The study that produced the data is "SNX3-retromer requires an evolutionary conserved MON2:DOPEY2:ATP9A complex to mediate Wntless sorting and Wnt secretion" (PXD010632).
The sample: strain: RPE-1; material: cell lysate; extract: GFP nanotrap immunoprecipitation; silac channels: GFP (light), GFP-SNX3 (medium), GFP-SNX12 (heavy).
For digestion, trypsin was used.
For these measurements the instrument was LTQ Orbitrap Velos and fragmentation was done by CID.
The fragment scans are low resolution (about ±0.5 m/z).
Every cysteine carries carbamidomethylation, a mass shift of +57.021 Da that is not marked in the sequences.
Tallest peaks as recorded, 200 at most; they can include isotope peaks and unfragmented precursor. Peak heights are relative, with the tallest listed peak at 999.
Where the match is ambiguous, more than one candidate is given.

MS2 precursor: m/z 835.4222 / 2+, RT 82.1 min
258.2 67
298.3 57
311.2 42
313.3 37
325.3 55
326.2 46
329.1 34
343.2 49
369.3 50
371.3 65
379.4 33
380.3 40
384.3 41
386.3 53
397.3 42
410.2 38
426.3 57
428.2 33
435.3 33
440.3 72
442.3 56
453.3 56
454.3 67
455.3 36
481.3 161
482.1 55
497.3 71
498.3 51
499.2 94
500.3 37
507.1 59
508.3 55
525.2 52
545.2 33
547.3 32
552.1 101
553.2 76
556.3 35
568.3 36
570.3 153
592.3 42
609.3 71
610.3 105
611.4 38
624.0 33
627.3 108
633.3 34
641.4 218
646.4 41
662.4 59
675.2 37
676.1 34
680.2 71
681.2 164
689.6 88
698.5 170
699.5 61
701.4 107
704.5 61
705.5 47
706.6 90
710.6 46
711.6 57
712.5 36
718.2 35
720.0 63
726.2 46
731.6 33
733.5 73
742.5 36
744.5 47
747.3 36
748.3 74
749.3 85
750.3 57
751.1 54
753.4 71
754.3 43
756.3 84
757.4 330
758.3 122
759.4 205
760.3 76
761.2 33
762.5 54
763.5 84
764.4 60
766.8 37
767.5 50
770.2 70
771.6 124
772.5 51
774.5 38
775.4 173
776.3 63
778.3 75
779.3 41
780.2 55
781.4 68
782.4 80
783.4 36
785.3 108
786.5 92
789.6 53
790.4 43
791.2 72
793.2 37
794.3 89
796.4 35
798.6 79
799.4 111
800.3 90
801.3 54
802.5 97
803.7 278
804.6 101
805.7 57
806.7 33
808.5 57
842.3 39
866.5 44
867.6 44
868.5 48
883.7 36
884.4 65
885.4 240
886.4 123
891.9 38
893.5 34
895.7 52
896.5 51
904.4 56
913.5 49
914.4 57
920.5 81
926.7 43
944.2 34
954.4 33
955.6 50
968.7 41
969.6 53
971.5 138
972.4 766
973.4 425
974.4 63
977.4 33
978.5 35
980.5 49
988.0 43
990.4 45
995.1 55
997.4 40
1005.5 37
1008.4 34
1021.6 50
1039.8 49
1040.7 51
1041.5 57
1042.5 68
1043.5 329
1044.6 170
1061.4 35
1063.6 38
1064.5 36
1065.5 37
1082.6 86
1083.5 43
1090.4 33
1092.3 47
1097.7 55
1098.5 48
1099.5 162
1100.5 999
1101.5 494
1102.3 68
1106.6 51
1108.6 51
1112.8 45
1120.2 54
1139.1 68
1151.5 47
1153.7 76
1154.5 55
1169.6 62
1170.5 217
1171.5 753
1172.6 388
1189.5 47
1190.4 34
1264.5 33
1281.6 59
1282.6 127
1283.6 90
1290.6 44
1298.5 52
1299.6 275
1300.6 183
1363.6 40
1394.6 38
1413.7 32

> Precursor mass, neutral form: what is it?
1668.830 Da, which is the difference m/z − 1.00728 multiplied by 2.

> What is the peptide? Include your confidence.
ADALQAGASQFETSAAK(+4.03) (confidence 0.99)

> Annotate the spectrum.
- 343.2: a4
- 380.3: y4
- 481.3: y5
- 499.2: b5
- 500.3: b5 iso1
- 570.3: b6
- 592.3: y6-H2O
- 609.3: b7-H2O
- 610.3: y6
- 611.4: y6 iso1
- 627.3: b7
- 681.2: b8-NH3
- 757.4: y7
- 758.3: y7 iso1
- 785.3: b9
- 885.4: y8
- 886.4: y8 iso1
- 954.4: y9-H2O
- 972.4: y9
- 973.4: y9 iso1
- 1043.5: y10
- 1044.6: y10 iso1
- 1082.6: y11-H2O
- 1100.5: y11
- 1101.5: y11 iso1
- 1171.5: y12
- 1172.6: y12 iso1
- 1189.5: b12
- 1190.4: b12 iso1
- 1281.6: y13-H2O
- 1282.6: y13-NH3
- 1283.6: y13-NH3 iso1
- 1290.6: b13
- 1299.6: y13
- 1300.6: y13 iso1

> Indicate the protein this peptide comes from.
Vesicle-associated membrane protein 2 (VAMP2, P63027), residues 67 to 83; number of other genes with the same peptide: 1.

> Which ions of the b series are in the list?
b5, b6, b7, b9, b12 and b13.